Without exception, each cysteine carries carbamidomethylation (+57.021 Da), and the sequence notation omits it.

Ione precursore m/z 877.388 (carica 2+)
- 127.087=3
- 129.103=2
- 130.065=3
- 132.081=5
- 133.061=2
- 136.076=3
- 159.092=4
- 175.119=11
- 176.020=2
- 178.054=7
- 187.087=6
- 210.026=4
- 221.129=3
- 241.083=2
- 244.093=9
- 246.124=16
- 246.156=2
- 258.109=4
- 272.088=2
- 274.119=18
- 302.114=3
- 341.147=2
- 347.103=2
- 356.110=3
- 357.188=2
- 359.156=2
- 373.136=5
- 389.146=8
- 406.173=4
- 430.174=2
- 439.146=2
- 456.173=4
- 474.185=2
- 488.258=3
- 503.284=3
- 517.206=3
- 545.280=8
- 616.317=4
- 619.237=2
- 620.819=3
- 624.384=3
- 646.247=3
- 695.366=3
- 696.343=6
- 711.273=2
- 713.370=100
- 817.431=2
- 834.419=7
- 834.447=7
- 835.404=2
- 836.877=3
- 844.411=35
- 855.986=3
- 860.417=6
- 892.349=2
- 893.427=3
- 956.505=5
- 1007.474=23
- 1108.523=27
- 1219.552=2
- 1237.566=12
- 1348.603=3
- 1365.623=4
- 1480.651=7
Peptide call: SWDQETYMPAGGGQAR 99%
Mods: none; Chemical formula: C74H108N22O26S; Monoisotopic mass: 1752.7526 Da; Share of listed intensity explained: 75%; Cleavages seen: 12 of 15; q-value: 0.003; Source protein: Metal-dependent carboxypeptidase (NITINOP_1893, A0A0S4KQY7); Precursor neutral mass: 1752.761 Da; Cleavage: one end was not made by the enzyme; Order taken from the database: S1-W2, G12-Q14
Fragment ions: 136.076 [Y immonium] | 159.092 [W immonium] | 175.119 [y1] | 244.093 [DQ internal] | 246.124 [a2] | 246.156 [y2] | 258.109 [QE internal] | 274.119 [b2] | 302.114 [WD internal] | 341.147 [QET-H2O internal] | 357.188 [y8(2+)] | 359.156 [QET internal] | 373.136 [DQE internal] | 389.146 [b3] | 430.174 [WDQ internal] | 474.185 [DQET internal] | 488.258 [y5] | 517.206 [b4] | 545.280 [y6] | 616.317 [y7] | 646.247 [b5] | 696.343 [y8-NH3] | 713.370 [y8] | 844.411 [y9] | 892.349 [b7-H2O] | 1007.474 [y10] | 1108.523 [y11] | 1219.552 [y12-H2O] | 1237.566 [y12] | 1348.603 [y13-NH3] | 1365.623 [y13] | 1480.651 [y14]

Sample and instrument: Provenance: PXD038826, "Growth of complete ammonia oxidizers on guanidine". This sample is of Candidatus Nitrospira inopinata origin. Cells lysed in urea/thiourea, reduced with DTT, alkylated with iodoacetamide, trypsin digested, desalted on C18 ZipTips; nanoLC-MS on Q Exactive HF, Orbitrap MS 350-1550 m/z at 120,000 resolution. Cleavage enzyme: trypsin. Spectra were acquired by HCD fragmentation; the instrument was Q Exactive HF.